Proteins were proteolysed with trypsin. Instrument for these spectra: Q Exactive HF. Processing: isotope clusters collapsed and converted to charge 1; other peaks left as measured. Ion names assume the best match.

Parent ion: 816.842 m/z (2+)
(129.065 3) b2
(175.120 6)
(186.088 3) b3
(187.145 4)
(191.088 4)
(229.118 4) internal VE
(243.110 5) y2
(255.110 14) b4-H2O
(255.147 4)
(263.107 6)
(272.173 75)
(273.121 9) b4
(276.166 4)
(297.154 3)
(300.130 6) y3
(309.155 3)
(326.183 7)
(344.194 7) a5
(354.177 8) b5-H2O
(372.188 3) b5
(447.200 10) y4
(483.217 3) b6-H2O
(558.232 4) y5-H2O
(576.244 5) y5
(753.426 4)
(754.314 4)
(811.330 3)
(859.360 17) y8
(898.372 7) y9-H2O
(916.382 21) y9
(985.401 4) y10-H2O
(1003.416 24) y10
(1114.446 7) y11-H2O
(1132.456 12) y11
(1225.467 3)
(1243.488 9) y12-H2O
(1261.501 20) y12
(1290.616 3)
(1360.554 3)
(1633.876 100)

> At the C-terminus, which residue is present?
S = serine.

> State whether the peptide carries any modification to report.
No reportable modification.

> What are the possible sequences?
{"AGGSVEESGPGEEFGHS": 0.99}